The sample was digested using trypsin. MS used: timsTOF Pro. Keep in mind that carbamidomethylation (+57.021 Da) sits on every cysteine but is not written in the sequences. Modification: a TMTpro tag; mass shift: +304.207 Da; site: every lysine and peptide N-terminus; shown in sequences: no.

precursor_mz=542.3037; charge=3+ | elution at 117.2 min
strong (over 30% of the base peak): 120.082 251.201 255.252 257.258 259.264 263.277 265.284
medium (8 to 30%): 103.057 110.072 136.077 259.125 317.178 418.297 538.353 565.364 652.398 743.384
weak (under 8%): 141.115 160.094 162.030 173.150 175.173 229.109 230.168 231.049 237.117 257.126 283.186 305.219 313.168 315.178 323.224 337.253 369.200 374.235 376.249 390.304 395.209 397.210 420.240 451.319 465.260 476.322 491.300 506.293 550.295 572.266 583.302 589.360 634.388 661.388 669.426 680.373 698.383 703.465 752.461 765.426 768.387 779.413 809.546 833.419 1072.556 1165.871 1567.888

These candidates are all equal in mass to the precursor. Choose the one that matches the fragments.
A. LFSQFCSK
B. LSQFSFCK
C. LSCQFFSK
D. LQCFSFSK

A
Matched b and y ion counts: 6 for A, 2 for B, 3 for C and 3 for D.

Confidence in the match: 98%
Labelled peaks: 120.08 F immonium, 418.30 b1, 565.36 b2, 652.40 b3, 538.35 y2, 390.30 a1, 451.32 y1, 634.39 b3-H2O, 680.37 y3-H2O, 698.38 y3